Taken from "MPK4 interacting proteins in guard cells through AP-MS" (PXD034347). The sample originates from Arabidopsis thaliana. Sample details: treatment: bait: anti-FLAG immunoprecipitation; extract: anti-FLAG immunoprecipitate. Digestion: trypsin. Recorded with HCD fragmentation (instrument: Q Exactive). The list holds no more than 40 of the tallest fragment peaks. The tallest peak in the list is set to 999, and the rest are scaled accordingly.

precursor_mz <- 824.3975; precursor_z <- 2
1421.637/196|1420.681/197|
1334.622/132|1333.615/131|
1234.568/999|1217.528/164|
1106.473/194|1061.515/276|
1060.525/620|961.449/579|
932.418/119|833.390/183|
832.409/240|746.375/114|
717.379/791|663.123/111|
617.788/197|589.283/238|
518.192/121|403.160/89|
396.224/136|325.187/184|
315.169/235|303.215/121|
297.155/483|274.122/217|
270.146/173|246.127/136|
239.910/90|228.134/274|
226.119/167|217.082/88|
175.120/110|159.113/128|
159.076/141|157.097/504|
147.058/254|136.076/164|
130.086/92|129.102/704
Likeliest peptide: GVASVC[Propionamide]VEDWNNRK (prob. 90%)
Molecular formula: C69H110N22O23S
Calculated monoisotopic mass: 1646.7835 Da
Backbone bonds with an ion: 9 of 13
Fragment ions: 129.10 -> a2; 130.09 -> y1-NH3; 157.10 -> b2; 159.08 -> internal AS; 228.13 -> b3; 246.13 -> internal VC[Propionamide]-CO; 274.12 -> internal VC[Propionamide]; 297.16 -> b4-H2O; 303.22 -> y2; 315.17 -> b4; 396.22 -> b5-H2O; 518.19 -> internal C[Propionamide]VED; 617.79 -> y9²⁺; 717.38 -> y5; 832.41 -> y6; 961.45 -> y7; 1060.53 -> y8; 1217.53 -> y9-NH3; 1234.57 -> y9; 1333.62 -> y10; 1334.62 -> y10 iso1; 1420.68 -> y11